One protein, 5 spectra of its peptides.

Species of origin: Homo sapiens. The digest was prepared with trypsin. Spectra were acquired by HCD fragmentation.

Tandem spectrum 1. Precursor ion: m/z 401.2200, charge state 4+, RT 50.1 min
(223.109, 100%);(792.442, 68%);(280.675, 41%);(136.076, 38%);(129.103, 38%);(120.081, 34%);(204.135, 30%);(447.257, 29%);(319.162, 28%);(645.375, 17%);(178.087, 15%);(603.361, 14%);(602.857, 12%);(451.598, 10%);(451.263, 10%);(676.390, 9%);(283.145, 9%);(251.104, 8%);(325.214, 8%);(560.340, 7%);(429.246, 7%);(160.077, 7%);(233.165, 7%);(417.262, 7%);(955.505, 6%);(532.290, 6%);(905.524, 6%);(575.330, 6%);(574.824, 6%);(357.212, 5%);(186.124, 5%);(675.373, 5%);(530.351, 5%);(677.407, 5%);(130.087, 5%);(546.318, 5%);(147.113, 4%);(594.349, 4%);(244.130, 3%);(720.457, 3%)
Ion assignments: 147.113 [y_1]; 204.135 [y_2]; 319.162 [y_3]; 447.257 [y_4]; 560.340 [y_5]; 280.675 [y_5²⁺]; 675.373 [y_6]; 546.318 [y_9²⁺]; 602.857 [y_10²⁺]; 676.390 [y_11²⁺]; 451.263 [y_11³⁺]; 251.104 [b_2]; 129.103 [y_1-H2O]; 130.087 [y_1-NH3]; 186.124 [y_2-H2O]; 429.246 [y_4-H2O]; 594.349 [y_10-NH3²⁺]; 223.109 [a_2]; 244.130 [internal KD]; 357.212 [internal DIK]; 417.262 [internal FLR]; 532.290 [internal RIFD]; 120.081 [imm(F)]; 136.076 [imm(Y)]; 451.598 [y_11³⁺ iso1]; 603.361 [y_10²⁺ iso1]
Sequences that fit:
#1 SYFLRIFDIKDGK (confidence 90%)

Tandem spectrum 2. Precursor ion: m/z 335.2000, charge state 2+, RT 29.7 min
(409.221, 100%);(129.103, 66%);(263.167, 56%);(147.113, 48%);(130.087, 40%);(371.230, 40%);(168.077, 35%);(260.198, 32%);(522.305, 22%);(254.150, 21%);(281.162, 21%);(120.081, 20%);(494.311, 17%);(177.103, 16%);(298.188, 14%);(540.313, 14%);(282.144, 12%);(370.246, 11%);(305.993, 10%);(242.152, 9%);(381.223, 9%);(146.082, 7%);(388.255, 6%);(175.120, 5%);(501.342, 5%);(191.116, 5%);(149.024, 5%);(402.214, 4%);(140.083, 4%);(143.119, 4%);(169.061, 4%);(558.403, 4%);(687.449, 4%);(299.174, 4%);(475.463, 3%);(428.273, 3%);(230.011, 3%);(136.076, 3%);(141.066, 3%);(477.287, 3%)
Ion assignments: 147.113 [y_1]; 260.198 [y_2]; 388.255 [y_3]; 501.342 [y_4]; 169.061 [b_2]; 282.144 [b_3]; 129.103 [y_1-H2O]; 130.087 [y_1-NH3]; 370.246 [y_3-H2O]; 371.230 [y_3-NH3]; 141.066 [a_2]; 254.150 [a_3]; 299.174 [internal GIQ]
Sequences that fit:
#1 (pyro)-QGIQLK (confidence 98%)

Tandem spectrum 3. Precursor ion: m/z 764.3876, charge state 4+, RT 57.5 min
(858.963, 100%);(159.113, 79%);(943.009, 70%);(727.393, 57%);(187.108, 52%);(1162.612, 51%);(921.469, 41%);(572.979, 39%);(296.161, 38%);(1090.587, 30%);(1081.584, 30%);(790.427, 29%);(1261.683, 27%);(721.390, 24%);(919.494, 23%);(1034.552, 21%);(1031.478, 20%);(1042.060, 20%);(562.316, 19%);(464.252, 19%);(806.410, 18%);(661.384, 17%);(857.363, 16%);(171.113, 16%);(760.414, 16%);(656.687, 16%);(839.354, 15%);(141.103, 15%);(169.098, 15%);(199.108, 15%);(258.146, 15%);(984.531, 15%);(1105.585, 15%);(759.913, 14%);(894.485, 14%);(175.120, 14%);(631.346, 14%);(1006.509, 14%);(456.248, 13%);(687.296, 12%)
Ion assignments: 175.120 [y_1]; 562.316 [y_4]; 661.384 [y_5]; 790.427 [y_6]; 921.469 [y_7]; 1034.552 [y_8]; 1105.585 [y_9]; 1162.612 [y_10]; 1261.683 [y_11]; 631.346 [y_11²⁺]; 759.913 [y_14²⁺]; 858.963 [y_16²⁺]; 572.979 [y_16³⁺]; 894.485 [y_17²⁺]; 943.009 [y_18²⁺]; 1042.060 [y_20²⁺]; 1090.587 [y_21²⁺]; 727.393 [y_21³⁺]; 187.108 [b_2]; 258.146 [b_3]; 687.296 [b_7]; 984.531 [y_19-H2O²⁺]; 1081.584 [y_21-H2O²⁺]; 169.098 [b_2-H2O]; 857.363 [b_9-H2O]; 159.113 [a_2]; 171.113 [internal VA]; 199.108 [internal TP]; 296.161 [internal TPP]; 456.248 [internal PTSGI]; 464.252 [internal PPTPA]; 760.414 [y_14²⁺ iso1]
Sequences that fit:
#1 SVADGQESTPPTPAPTSGIVGALMEVMQKR (confidence 99%)

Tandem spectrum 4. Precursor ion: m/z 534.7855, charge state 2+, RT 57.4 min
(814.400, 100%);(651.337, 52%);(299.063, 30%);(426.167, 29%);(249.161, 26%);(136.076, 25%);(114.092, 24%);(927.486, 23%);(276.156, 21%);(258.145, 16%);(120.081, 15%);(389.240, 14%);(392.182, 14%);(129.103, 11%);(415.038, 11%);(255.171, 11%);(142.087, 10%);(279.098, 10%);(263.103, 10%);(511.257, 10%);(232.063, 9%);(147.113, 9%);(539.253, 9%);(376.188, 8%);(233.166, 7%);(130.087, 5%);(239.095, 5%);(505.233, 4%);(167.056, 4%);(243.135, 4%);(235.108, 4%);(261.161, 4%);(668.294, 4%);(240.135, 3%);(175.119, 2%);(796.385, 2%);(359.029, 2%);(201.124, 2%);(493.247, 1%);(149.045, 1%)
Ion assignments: 147.113 [y_1]; 276.156 [y_2]; 389.240 [y_3]; 651.337 [y_5]; 814.400 [y_6]; 927.486 [y_7]; 142.087 [b_1]; 255.171 [b_2]; 129.103 [y_1-H2O]; 130.087 [y_1-NH3]; 258.145 [y_2-H2O]; 796.385 [y_6-H2O]; 114.092 [a_1]; 233.166 [internal FI-CO]; 235.108 [internal DF-CO]; 243.135 [internal IE]; 261.161 [internal FI]; 263.103 [internal DF]; 279.098 [internal YD]; 376.188 [internal DFI]; 392.182 [internal IYD]; 426.167 [internal YDF]; 505.233 [internal DFIE]; 539.253 [internal IYDF]; 120.081 [imm(F)]; 136.076 [imm(Y)]
Sequences that fit:
#1 (ac)-VIYDFIEK (confidence 99%)

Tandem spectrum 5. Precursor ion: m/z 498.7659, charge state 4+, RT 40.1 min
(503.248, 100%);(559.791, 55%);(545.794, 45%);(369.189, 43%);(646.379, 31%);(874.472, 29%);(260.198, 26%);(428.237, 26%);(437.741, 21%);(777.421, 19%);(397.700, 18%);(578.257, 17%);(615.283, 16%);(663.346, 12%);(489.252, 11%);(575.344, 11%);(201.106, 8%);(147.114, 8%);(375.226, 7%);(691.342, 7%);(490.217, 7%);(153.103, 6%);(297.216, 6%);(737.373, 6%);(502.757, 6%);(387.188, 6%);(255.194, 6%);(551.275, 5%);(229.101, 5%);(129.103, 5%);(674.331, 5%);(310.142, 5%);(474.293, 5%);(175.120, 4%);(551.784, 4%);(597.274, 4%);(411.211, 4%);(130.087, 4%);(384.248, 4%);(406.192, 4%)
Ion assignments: 147.114 [y_1]; 260.198 [y_2]; 375.226 [y_3]; 474.293 [y_4]; 575.344 [y_5]; 646.379 [y_6]; 777.421 [y_7]; 874.472 [y_8]; 437.741 [y_8²⁺]; 428.237 [b_3]; 737.373 [b_6]; 369.189 [b_6²⁺]; 397.700 [b_7²⁺]; 503.248 [b_9²⁺]; 559.791 [b_10²⁺]; 129.103 [y_1-H2O]; 130.087 [y_1-NH3]; 411.211 [b_3-NH3]; 551.275 [b_10-NH3²⁺]; 201.106 [internal PM-CO]; 229.101 [internal PM]; 310.142 [internal DPP]; 387.188 [internal ATVD]; 578.257 [internal PPN(deam)GPN]; 615.283 [internal PMATVD]
Sequences that fit:
#1 RRDPPN(deam)GPNLPMATVDIK (confidence 99%)

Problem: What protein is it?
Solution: Actin nucleation-promoting factor WASL (WASL, O00401).

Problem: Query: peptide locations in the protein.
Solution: SYFLRIFDIKDGK (75-87), RRDPPNGPNLPMATVDIK (148-165), VIYDFIEK (254-261), QGIQLK (443-448), SVADGQESTPPTPAPTSGIVGALMEVMQKR (449-478).

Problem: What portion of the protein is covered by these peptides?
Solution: The protein has 505 residues and they cover 75 of them (15%).